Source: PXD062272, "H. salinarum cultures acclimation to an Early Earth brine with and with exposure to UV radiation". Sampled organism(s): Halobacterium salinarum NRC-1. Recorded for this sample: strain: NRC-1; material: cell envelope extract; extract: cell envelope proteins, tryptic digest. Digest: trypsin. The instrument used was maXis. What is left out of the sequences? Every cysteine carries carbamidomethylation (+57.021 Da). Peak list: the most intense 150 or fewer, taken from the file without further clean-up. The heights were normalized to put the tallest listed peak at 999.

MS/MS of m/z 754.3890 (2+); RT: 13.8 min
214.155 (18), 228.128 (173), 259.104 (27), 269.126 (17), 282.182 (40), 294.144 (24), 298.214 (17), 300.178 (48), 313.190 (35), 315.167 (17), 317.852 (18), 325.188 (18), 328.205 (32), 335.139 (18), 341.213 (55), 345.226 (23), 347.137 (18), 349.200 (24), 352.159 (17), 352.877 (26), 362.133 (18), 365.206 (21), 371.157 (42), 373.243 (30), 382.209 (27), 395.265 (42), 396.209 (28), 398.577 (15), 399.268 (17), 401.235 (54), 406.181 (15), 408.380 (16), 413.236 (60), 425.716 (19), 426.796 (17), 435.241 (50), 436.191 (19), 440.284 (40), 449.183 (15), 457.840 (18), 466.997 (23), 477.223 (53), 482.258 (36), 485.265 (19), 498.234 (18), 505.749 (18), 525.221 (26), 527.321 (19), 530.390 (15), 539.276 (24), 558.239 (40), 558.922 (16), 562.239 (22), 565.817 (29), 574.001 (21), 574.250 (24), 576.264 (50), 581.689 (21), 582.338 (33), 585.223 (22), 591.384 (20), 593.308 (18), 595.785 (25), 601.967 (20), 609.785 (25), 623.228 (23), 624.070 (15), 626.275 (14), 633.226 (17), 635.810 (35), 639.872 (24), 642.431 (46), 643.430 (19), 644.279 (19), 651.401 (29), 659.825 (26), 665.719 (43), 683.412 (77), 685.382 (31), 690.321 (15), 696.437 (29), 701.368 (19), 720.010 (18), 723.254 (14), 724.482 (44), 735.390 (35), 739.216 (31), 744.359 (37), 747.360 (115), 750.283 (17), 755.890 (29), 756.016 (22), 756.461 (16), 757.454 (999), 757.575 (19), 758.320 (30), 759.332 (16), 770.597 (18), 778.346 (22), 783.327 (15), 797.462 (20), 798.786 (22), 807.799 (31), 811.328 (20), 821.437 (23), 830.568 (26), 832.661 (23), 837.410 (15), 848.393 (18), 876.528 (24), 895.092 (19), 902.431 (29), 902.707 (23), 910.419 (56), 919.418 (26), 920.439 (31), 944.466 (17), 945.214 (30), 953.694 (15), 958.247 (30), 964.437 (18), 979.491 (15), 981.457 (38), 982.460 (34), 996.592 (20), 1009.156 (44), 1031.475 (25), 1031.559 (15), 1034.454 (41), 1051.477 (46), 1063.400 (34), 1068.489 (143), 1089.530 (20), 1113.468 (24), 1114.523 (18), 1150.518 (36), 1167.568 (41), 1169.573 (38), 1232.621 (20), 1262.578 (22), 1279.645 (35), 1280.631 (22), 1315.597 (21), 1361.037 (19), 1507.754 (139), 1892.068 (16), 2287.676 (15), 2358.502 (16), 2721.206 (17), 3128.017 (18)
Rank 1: INIVSAYGNVNSEK
Confidence: 99%
Modifications: none | Formula: C65H106N18O23 | Theoretical neutral mass: 1506.7678 Da | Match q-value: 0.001 | Protein's organism: Halobacterium salinarum
Fragment annotation:
477.223  y4
747.360  y7
910.419  y8
981.457  y9
1068.489  y10
1167.568  y11
1280.631  y12
341.213  b3
440.284  b4
527.321  b5
1031.559  b10
1232.621  b12
964.437  y9-NH3
1150.518  y11-NH3
982.460  y9 M+1